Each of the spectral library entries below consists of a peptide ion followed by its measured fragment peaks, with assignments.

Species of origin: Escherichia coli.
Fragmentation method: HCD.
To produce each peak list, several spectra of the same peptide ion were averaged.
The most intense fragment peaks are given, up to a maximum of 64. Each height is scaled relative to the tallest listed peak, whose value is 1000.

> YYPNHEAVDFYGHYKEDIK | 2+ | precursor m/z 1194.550
175.119(55)
212.103(107) = int(PN)
260.197(156) = y2
267.109(45) = int(HE)
299.138(192) = a2
327.133(80) = b2
349.161(110) = int(PNH)
375.223(97) = y3
409.145(52)
461.178(43)
478.204(175) = int(PNHE)
504.266(129) = y4
549.240(121) = int(PNHEA)
632.364(134) = y5
640.341(59)
647.293(54) = a5
648.308(119) = int(PNHEAV)
675.287(91) = b5
704.339(61)
763.336(131)
795.425(141) = y6
804.329(141) = b6
843.395(42)
875.369(91) = b7
893.380(82)
901.891(268)
910.403(53)
925.938(166) = y15^2
932.483(73) = y7
958.432(157)
974.438(118) = b8
983.442(66)
989.504(160) = y8
1013.965(46)
1022.480(127) = y17-18^2
1022.977(248) = y17-17^2
1031.487(821) = y17^2
1056.442(54) = b17-17^2
1064.954(183) = b17^2
1087.591(67)
1089.460(125) = b9
1113.016(109) = y18^2
1121.495(87) = b18^2
1130.584(1000)
1150.583(49)
1152.567(111) = y9
1176.595(104)
1177.588(205)
1185.559(101)
1186.045(202) = prec-17^2
1236.521(52) = b10
1267.549(43)
1268.546(53)
1299.635(234) = y10
1325.573(47)
1399.589(54) = b11
1414.657(208) = y11
1456.610(53) = b12
1513.734(124) = y12
1584.769(214) = y13
1593.669(55) = b13
1695.780(44)
1713.801(123) = y14
1850.850(56) = y15
ID confidence: firm